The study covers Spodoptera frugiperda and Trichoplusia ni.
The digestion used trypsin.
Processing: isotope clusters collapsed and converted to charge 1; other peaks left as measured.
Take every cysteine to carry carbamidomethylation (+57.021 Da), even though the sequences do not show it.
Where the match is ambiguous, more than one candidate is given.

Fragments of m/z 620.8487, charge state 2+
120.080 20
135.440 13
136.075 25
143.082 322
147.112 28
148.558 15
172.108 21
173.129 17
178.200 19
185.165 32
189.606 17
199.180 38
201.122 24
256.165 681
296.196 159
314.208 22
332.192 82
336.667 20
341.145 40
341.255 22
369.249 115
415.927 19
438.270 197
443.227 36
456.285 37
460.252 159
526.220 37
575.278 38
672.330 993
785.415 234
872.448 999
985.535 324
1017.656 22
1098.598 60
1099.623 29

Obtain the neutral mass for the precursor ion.
Multiplying (m/z − 1.00728) by 2 gives a neutral mass of 1239.683 Da.

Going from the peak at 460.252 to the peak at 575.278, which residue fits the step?
Observed 115.026, residue mass 115.027, matched to aspartate (D).

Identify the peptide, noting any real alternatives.
[+43.0058]-VLISLPDQGQK (85%)

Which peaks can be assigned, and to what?
143.082 → b_1
147.112 → y_1
173.129 → int. IS-CO
201.122 → int. IS
256.165 → b_2
296.196 → int. LIS-H2O
314.208 → int. LIS
332.192 → y_3
336.667 → y_6^2+
341.145 → int. PDQ
341.255 → a_3
369.249 → b_3
438.270 → b_4-H2O
443.227 → y_4-NH3
456.285 → b_4
460.252 → y_4
575.278 → y_5
672.330 → y_6
785.415 → y_7
872.448 → y_8
985.535 → y_9

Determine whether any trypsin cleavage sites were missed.
None were missed.

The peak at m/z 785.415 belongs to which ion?
At m/z 785.415 the ion is y_7, which denotes the last 7 residues (LPDQGQK), charge 1+.

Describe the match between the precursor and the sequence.
+0.4 ppm, based on a calculated m/z of 620.8484.